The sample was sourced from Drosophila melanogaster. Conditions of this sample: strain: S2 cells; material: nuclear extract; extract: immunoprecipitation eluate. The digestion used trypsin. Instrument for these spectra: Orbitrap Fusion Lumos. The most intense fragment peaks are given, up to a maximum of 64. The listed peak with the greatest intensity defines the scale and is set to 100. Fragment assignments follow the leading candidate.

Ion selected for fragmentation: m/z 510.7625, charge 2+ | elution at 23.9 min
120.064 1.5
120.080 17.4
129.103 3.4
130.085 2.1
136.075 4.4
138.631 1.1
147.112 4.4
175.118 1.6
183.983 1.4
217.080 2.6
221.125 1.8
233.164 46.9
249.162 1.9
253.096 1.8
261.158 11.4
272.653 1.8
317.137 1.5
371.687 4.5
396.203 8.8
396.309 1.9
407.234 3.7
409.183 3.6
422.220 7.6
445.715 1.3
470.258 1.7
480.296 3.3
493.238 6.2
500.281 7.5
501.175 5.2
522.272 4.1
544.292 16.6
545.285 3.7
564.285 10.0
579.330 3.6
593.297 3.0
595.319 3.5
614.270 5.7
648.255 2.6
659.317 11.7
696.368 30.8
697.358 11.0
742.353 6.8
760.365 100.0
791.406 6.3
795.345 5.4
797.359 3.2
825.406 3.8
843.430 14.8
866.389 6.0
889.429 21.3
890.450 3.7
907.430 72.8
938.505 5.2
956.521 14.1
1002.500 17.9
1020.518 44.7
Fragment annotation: 147.11 is y(1), 407.23 is y(3), 544.29 is y(4), 272.65 is y(4)++, 659.32 is y(5), 760.37 is y(6), 907.43 is y(7), 261.16 is b(2), 129.10 is y(1)-H2O, 130.09 is y(1)-NH3, 595.32 is y(5)-CH4SO, 696.37 is y(6)-CH4SO, 742.35 is y(6)-H2O, 371.69 is y(6)-H2O++, 843.43 is y(7)-CH4SO, 889.43 is y(7)-H2O, 445.72 is y(7)-NH3++, 233.16 is a(2), 1020.52 is precursor, 217.08 is internal TD, 501.18 is internal TDHM(ox), 120.08 is imm. F
Peptide call: LFTDHM(ox)LK (secure)
Chemical formula: C46H73N11O13S | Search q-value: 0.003 | Organism: Drosophila melanogaster | Measured neutral mass: 1019.510 Da